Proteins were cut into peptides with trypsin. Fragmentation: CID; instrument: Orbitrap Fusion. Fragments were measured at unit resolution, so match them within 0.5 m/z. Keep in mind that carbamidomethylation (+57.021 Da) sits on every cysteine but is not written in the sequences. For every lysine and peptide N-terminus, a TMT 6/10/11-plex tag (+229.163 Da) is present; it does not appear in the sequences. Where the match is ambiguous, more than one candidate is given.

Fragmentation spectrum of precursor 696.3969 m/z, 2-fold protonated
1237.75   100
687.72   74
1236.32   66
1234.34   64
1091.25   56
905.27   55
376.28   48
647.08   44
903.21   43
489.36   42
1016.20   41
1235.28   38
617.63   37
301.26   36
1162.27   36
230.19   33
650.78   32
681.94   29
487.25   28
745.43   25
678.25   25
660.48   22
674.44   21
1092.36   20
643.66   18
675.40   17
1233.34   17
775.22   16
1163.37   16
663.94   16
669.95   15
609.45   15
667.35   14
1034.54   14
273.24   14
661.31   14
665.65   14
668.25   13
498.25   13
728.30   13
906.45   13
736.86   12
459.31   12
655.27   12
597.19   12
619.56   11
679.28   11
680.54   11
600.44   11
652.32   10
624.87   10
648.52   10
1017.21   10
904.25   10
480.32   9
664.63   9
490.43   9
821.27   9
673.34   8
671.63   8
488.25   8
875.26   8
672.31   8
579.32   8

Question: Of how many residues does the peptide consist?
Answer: It has 7 residues.

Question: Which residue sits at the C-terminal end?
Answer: Lysine, K.

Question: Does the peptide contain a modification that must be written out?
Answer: None.

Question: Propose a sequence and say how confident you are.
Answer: AWCQQLK (confidence 99%)

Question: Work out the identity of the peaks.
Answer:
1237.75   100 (n/a)
687.72   74 (p-H2O²⁺)
1236.32   66 (n/a)
1234.34   64 (n/a)
1091.25   56 (y(6))
905.27   55 (y(5))
376.28   48 (y(1))
647.08   44 (b(3))
903.21   43 (b(5))
489.36   42 (y(2))
1016.20   41 (n/a)
1235.28   38 (n/a)
617.63   37 (y(3))
301.26   36 (b(1))
1162.27   36 (n/a)
230.19   33 (n/a)
650.78   32 (n/a)
681.94   29 (n/a)
487.25   28 (b(2))
745.43   25 (y(4))
678.25   25 (n/a)
660.48   22 (n/a)
674.44   21 (n/a)
1092.36   20 (y(6) M+1)
643.66   18 (n/a)
675.40   17 (n/a)
1233.34   17 (n/a)
775.22   16 (b(4))
1163.37   16 (n/a)
663.94   16 (n/a)
669.95   15 (n/a)
609.45   15 (n/a)
667.35   14 (n/a)
1034.54   14 (n/a)
273.24   14 (a(1))
661.31   14 (n/a)
665.65   14 (n/a)
668.25   13 (n/a)
498.25   13 (n/a)
728.30   13 (n/a)
906.45   13 (y(5) M+1)
736.86   12 (n/a)
459.31   12 (a(2))
655.27   12 (n/a)
597.19   12 (n/a)
619.56   11 (n/a)
679.28   11 (n/a)
680.54   11 (n/a)
600.44   11 (y(3)-NH3)
652.32   10 (n/a)
624.87   10 (n/a)
648.52   10 (n/a)
1017.21   10 (n/a)
904.25   10 (b(5) M+1)
480.32   9 (n/a)
664.63   9 (n/a)
490.43   9 (y(2) M+1)
821.27   9 (n/a)
673.34   8 (n/a)
671.63   8 (n/a)
488.25   8 (b(2) M+1)
875.26   8 (n/a)
672.31   8 (n/a)
579.32   8 (n/a)